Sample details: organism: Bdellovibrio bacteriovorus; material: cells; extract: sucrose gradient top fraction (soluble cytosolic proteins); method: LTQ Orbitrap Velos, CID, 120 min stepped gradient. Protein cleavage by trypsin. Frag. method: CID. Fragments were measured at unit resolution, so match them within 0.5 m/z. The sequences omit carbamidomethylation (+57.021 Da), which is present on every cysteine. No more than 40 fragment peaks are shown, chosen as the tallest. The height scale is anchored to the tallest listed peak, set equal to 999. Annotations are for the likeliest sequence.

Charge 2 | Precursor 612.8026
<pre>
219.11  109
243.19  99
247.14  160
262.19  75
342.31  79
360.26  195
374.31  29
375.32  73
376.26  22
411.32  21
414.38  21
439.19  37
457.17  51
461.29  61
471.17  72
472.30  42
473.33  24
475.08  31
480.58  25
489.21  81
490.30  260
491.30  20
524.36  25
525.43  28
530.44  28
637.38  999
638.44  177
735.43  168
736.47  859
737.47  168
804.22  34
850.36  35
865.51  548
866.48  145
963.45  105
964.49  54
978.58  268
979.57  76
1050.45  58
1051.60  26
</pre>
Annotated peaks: y2 = 262.19, y3 = 375.32, y4 = 490.30, y5 = 637.38, y6 = 736.47, y7 = 865.51, y8 = 978.58, b2 = 247.14, b3 = 360.26, b4 = 489.21, b6 = 735.43, b7 = 850.36, b8 = 963.45, b9 = 1050.45, b3-H2O = 342.31, b4-H2O = 471.17, a2 = 219.11, a4 = 461.29, y3 isotope = 376.26, y4 isotope = 491.30, y5 isotope = 638.44, y6 isotope = 737.47, y7 isotope = 866.48, b8 isotope = 964.49, y8 isotope = 979.57, b9 isotope = 1051.60
Potential peptides:
1) DMLEVFDISR - secure
Modifications: none
Molecular formula: C53H85N13O18S
Calculated monoisotopic mass: 1223.5856 Da
Precursor mass error: +4.1 ppm
Explained intensity: 91%
Backbone bonds with an ion: 8 of 9
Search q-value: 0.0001
From protein: Glutamate--tRNA ligase (gltX, Q6MKR6)